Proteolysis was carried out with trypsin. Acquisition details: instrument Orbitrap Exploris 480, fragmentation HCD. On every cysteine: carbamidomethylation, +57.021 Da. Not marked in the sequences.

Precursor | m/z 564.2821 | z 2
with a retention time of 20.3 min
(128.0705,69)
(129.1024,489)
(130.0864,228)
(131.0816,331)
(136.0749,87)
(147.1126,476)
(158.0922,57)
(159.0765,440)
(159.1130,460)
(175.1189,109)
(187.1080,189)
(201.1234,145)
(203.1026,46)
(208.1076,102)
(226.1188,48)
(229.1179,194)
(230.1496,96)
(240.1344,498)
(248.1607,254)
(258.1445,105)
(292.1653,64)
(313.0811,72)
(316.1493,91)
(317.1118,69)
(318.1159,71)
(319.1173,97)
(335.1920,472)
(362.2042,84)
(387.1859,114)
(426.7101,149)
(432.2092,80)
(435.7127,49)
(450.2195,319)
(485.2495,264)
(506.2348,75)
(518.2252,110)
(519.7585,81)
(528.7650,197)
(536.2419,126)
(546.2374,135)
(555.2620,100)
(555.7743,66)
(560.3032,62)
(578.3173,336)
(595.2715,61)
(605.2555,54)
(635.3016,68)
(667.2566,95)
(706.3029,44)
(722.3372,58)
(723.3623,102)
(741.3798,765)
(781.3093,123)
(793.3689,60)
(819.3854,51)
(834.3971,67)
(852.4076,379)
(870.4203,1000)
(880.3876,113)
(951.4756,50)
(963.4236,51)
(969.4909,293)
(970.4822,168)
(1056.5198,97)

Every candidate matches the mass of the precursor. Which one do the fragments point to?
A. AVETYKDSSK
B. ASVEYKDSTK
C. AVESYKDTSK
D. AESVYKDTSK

Selected: B, ASVEYKDSTK. Compare the matched b and y ions: 3 for A, 16 for B, 9 for C and 9 for D.

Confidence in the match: very high
Labelled peaks: 147.11 = y1; 248.16 = y2; 335.19 = y3; 450.22 = y4; 578.32 = y5; 741.38 = y6; 870.42 = y7; 435.71 = y7++; 969.49 = y8; 485.25 = y8++; 1056.52 = y9; 528.77 = y9++; 159.08 = b2; 258.14 = b3; 387.19 = b4; 793.37 = b7; 129.10 = y1-H2O; 130.09 = y1-NH3; 432.21 = y4-H2O; 560.30 = y5-H2O; 723.36 = y6-H2O; 852.41 = y7-H2O; 426.71 = y7-H2O++; 951.48 = y8-H2O; 519.76 = y9-H2O++; 240.13 = b3-H2O; 131.08 = a2; 230.15 = a3; 555.77 = precursor-NH3++; 159.11 = internal-SV-CO; 187.11 = internal-SV; 201.12 = internal-VE-CO; 229.12 = internal-VE; 292.17 = internal-YK; 316.15 = internal-SVE; 136.07 = imm. Y